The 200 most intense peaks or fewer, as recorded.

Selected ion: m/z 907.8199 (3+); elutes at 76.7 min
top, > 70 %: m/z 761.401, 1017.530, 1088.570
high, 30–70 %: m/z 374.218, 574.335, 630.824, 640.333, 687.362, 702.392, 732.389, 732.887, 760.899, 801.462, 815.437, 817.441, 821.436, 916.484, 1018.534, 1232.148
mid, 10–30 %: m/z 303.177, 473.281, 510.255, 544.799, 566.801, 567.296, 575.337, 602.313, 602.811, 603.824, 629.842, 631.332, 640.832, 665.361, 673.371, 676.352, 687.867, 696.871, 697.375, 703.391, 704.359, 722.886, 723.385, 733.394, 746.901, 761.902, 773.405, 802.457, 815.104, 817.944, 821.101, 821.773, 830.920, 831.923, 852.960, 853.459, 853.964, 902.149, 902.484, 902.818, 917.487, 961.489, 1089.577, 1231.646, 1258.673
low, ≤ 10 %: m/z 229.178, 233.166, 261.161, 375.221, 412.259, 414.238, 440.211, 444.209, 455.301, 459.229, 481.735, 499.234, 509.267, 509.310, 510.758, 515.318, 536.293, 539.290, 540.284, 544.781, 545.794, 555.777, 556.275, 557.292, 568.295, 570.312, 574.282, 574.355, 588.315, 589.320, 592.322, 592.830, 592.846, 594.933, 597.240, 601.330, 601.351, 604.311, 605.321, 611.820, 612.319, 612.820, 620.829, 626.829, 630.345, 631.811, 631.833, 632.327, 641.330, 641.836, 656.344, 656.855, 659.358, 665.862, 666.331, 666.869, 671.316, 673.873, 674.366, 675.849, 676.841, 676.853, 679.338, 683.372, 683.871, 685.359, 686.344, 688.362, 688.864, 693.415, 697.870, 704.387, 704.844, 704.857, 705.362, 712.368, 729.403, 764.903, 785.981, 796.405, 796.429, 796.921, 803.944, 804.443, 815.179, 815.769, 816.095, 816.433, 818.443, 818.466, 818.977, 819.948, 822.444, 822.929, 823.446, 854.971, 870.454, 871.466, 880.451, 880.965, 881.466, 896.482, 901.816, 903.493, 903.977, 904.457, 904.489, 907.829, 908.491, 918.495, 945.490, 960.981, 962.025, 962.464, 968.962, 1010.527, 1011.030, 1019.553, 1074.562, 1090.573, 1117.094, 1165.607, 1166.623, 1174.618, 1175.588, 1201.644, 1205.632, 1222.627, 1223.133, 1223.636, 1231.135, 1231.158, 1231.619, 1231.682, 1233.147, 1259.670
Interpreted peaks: 303.177 is y2, 374.218 is y3, 473.281 is y4, 574.335 is y5, 702.392 is y6, 801.462 is y7, 916.484 is y8, 1017.530 is y9, 509.267 is y9^2+, 1088.570 is y10, 544.781 is y10^2+, 1201.644 is y11, 601.330 is y11^2+, 1258.673 is y12, 629.842 is y12^2+, 665.361 is y13^2+, 1231.158 is y23^2+, 821.101 is y23^3+, 261.161 is b2, 1222.627 is b10, 611.820 is b10^2+, 640.333 is b11^2+, 696.871 is b12^2+, 732.389 is b13^2+, 760.899 is b14^2+, 817.441 is b15^2+, 852.960 is b16^2+, 1010.527 is b19^2+, 1074.562 is b20^2+, 1174.618 is b22^2+, 685.359 is y6-17, 592.322 is y11-18^2+, 620.829 is y12-18^2+, 656.344 is y13-18^2+, 656.855 is y13-17^2+, 602.811 is b10-18^2+, 631.811 is b11-17^2+, 723.385 is b13-18^2+, 1165.607 is b22-18^2+, 233.166 is a2, 901.816 is precursor-18^3+, 902.149 is precursor-17^3+, 444.209 is internal TDVQ, 375.221 is y3 M+1, 575.337 is y5 M+1, 612.319 is b10^2+ M+1, 612.820 is b10^2+ M+2, 630.345 is y12^2+ M+1, 640.832 is b11^2+ M+1, 641.330 is b11^2+ M+2, 665.862 is y13^2+ M+1, 697.375 is b12^2+ M+1, 703.391 is y6 M+1, 732.887 is b13^2+ M+1, 733.394 is b13^2+ M+2, 817.944 is b15^2+ M+1, 818.443 is b15^2+ M+2, 821.436 is y23^3+ M+1, 821.773 is y23^3+ M+2, 853.459 is b16^2+ M+1, 853.964 is b16^2+ M+2, 902.484 is precursor-17^3+ M+1, 902.818 is precursor-17^3+ M+2, 917.487 is y8 M+1, 918.495 is y8 M+2, 1011.030 is b19^2+ M+1, 1018.534 is y9 M+1, 1089.577 is y10 M+1, 1090.573 is y10 M+2, 1223.636 is b10 M+1, 1259.670 is y12 M+1
Interpretation: IFPM(+15.99)GDRLYIGLAGLATDVQTVAQR (high)
Elemental formula: C121H197N33O36S | Calculated mass: 2720.4320 Da | Mass error: +2.2 ppm | Cleavages seen: 15 of 24 | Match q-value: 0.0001 | Precursor neutral mass: 2720.438 Da | Order not shown by the fragments: I1-F2, P3-I10, Q24-R25

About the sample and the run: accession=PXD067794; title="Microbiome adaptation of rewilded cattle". Source organism: Bos taurus. Recorded for this sample: material: feces; setting: rewilded free-ranging herd, forest and coastal foraging; extract: microbial cell protein, in-gel tryptic digest. Cleaved with trypsin. For these measurements the instrument was timsTOF Pro.